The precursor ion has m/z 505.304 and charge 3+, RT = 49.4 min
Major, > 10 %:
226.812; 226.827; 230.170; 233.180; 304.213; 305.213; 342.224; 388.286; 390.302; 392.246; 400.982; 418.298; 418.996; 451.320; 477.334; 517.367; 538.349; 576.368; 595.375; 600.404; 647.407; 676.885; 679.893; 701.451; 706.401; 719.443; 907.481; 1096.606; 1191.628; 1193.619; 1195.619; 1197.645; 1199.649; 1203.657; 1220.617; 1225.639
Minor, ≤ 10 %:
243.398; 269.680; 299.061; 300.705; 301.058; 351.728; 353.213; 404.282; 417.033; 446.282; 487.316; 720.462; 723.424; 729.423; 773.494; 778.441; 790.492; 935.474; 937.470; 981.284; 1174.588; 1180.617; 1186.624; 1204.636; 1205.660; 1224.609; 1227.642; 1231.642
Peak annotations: y2 2+ +K[+304.2071]R (304.213), y7 (1096.606), b1 +[+304.2071]-I (418.298), b3 +SA (576.368), b4 +A (647.407), b5 +M (778.441), b6 +E (907.481), y3-NH3 (719.443), b2-H2O (487.316), a1 (390.302), a2 (477.334), intact tag (305.213)
Likeliest peptide: [+304.2071]-ISAAMEK[+304.2071]R (confidence 0.95)
Mods: a TMTpro tag on the N-terminus and a TMTpro tag on K7
Molecular formula: C53[13C]14H118N14[15N]4O18S
Calculated monoisotopic mass: 1512.8943 Da
Share of listed intensity explained: 20%
Cleavages seen: 5 of 7
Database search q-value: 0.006
Order taken from the database: S2-A3, K7-R8

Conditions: Proteolysis was carried out with trypsin. Instrument of acquisition: Orbitrap Fusion Lumos.